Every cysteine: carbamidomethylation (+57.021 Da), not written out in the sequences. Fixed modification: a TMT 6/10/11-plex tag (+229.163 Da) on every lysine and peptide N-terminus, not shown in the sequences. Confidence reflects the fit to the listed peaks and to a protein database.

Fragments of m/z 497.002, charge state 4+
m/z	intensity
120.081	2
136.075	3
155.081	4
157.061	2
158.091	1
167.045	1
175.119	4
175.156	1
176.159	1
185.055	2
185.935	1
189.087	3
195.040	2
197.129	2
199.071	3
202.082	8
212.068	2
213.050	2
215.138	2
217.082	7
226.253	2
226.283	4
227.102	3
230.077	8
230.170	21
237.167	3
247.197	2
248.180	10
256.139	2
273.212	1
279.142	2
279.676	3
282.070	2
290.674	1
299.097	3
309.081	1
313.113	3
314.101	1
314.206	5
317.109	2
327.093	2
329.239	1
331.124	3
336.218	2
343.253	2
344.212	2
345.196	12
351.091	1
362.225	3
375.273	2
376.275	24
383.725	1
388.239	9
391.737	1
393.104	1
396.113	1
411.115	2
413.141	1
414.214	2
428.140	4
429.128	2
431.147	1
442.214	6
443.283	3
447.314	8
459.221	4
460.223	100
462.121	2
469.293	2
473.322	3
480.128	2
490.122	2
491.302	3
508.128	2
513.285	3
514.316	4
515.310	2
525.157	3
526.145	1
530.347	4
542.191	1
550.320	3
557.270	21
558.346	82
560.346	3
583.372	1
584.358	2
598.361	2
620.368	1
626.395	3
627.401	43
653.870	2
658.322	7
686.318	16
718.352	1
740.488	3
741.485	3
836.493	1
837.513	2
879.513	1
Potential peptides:
  DDPENDNSELPT(-18.01)AK | very likely, 90%
Elemental formula: C78[13C]8H135N19[15N]2O32; Monoisotopic mass: 1983.9791 Da; Share of listed intensity explained: 56%; Backbone bonds with an ion: 9 of 13; Protein's organism: Homo sapiens; Observed mass: 1983.979 Da; Order taken from the database: N5-E9
Ions assigned:
155.081  int. T(-18.01)A
189.087  int. SE-CO
199.071  int. SE-H2O
202.082  int. NS
217.082  int. SE
227.102  int. PE
230.077  int. ND
230.170  tag ion
299.097  int. DNS-H2O
313.113  int. NSE-H2O
314.206  y4^2
317.109  int. DNS
331.124  int. NSE
345.196  b1
376.275  y1
442.214  b2-H2O
447.314  y2
460.223  b2
530.347  y3
557.270  b3
627.401  y4
658.322  a4
686.318  b4
740.488  y5

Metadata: Sample species: Homo sapiens. Peptides were produced with trypsin as the protease. Acquired on Orbitrap Fusion with HCD.